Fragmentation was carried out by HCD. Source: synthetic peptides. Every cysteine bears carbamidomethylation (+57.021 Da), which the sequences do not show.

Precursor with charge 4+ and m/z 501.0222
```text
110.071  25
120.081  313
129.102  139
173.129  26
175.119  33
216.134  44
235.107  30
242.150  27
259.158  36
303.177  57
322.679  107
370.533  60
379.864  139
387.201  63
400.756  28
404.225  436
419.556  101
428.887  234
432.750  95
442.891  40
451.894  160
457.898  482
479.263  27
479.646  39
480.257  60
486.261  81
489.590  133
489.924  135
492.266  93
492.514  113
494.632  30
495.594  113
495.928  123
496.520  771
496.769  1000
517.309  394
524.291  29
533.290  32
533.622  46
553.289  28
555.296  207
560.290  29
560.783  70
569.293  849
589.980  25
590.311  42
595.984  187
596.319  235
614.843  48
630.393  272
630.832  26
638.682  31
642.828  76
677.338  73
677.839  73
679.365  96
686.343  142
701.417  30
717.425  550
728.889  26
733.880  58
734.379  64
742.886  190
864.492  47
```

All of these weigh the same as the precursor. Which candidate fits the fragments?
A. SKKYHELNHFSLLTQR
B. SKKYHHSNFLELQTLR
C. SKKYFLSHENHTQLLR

It's A: SKKYHELNHFSLLTQR. Compare the matched b and y ions: 26 for A, 14 for B and 9 for C.

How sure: near certain, 99%
Annotated peaks: 175.119 y1 | 303.177 y2 | 404.225 y3 | 517.309 y4 | 259.158 y4^2+ | 630.393 y5 | 717.425 y6 | 864.492 y7 | 432.750 y7^2+ | 614.843 y10^2+ | 679.365 y11^2+ | 553.289 y13^3+ | 595.984 y14^3+ | 638.682 y15^3+ | 479.263 y15^4+ | 216.134 b2 | 322.679 b5^2+ | 387.201 b6^2+ | 569.293 b9^2+ | 379.864 b9^3+ | 642.828 b10^2+ | 428.887 b10^3+ | 686.343 b11^2+ | 457.898 b11^3+ | 742.886 b12^2+ | 495.594 b12^3+ | 533.290 b13^3+ | 560.290 b9-18^2+ | 560.783 b9-17^2+ | 677.338 b11-18^2+ | 733.880 b12-18^2+ | 734.379 b12-17^2+ | 496.520 p-18^4+ | 496.769 p-17^4+ | 235.107 int FS | 110.071 imm(H) | 120.081 imm(F) | 495.928 b12^3+ isotope | 533.622 b13^3+ isotope | 596.319 y14^3+ isotope | 677.839 b11-18^2+ isotope